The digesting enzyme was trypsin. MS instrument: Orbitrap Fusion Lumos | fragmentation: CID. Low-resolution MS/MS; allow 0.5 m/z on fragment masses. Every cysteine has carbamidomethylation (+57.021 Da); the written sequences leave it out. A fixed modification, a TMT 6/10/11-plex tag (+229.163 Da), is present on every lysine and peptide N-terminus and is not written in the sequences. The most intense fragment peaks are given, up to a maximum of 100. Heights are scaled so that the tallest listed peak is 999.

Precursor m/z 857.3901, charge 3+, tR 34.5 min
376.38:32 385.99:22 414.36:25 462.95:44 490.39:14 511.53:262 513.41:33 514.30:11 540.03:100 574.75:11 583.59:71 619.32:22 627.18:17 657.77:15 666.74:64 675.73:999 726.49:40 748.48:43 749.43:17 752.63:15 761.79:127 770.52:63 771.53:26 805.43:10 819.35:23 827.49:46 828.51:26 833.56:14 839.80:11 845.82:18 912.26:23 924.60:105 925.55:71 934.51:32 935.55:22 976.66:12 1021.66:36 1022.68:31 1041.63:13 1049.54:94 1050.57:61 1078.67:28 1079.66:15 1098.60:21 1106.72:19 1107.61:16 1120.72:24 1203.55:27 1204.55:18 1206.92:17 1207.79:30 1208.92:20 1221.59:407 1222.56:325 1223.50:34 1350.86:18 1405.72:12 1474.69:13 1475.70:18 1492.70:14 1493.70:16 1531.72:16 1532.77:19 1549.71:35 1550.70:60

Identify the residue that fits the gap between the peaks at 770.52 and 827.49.
Observed 56.97, residue mass 57.02, matched to glycine (G).

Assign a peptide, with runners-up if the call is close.
MEEEGEDGDPSSGPPGPCHK, probability 99%

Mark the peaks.
y_1 = 376.38, y_4++ = 385.99, y_5++ = 414.36, y_6++ = 462.95, b_2 = 490.39, y_7++ = 511.53, y_2 = 513.41, y_2 M+1 = 514.30, y_8++ = 540.03, b_3 = 619.32, y_11++ = 675.73, b_4 = 748.48, b_4 M+1 = 749.43, y_13++ = 761.79, y_4 = 770.52, y_4 M+1 = 771.53, y_5 = 827.49, y_5 M+1 = 828.51, y_16++ = 912.26, y_6 = 924.60, y_6 M+1 = 925.55, b_6 = 934.51, b_6 M+1 = 935.55, y_7 = 1021.66, b_7 = 1049.54, b_7 M+1 = 1050.57, y_8 = 1078.67, y_8 M+1 = 1079.66, b_9-H2O = 1203.55, b_9-H2O M+1 = 1204.55, b_9 = 1221.59, b_9 M+1 = 1222.56, b_12 = 1492.70, b_13 = 1549.71

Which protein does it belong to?
Axin-1 (AXIN1, O15169), residues 418 to 437.

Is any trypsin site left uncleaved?
None present.

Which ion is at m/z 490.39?
m/z 490.39, ion b_2, the first 2 residues (ME), charge 1+.